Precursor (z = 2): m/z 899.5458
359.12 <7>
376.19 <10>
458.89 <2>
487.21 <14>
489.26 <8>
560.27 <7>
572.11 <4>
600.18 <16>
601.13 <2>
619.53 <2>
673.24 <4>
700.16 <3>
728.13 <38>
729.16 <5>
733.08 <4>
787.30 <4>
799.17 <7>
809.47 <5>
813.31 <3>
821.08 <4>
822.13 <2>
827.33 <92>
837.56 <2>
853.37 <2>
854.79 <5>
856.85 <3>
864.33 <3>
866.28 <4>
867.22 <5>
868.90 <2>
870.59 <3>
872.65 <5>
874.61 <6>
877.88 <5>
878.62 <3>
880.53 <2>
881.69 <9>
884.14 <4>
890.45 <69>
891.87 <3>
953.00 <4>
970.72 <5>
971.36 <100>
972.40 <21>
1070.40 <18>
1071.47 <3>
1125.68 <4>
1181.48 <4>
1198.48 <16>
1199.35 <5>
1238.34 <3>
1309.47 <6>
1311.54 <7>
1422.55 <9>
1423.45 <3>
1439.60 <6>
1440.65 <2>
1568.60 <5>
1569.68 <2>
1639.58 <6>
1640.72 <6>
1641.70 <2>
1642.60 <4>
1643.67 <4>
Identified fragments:
376.19	y1
487.21	b2
489.26	y2
560.27	y3
572.11	a3
600.18	b3
601.13	b3 M+1
673.24	y4
700.16	a4
728.13	b4
729.16	b4 M+1
787.30	y5
799.17	a5
809.47	b5-H2O
827.33	b5
890.45	parent-H2O²⁺
971.36	y7
972.40	y7 M+1
1070.40	y8
1071.47	y8 M+1
1181.48	y9-NH3
1198.48	y9
1199.35	y9 M+1
1238.34	b9
1309.47	b10
1311.54	y10
1422.55	b11
1423.45	b11 M+1
1439.60	y11
1440.65	y11 M+1
Peptide: [+229.1629]-EQIQVPSNLALK[+229.1629] (0.99)
Modifications: a TMT 6/10/11-plex tag on the N-terminus and a TMT 6/10/11-plex tag on K12 | Formula: C75[13C]8H142N18[15N]2O23 | Precursor mass error: +0.3 ppm | Explained intensity: 79% | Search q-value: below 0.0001 | Source protein: Ras-related protein Rab-33A (Rab33a, P97950) | Residues: 157-168 | Species: Mus musculus | Observed mass: 1797.077 Da | Order not fixed by the main ion series: P6-S7

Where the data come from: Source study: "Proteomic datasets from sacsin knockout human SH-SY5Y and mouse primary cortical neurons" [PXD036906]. Derived from Mus musculus. Protease used: trypsin. Note that fragmentation was by CID. Low-resolution MS/MS; allow 0.5 m/z on fragment masses.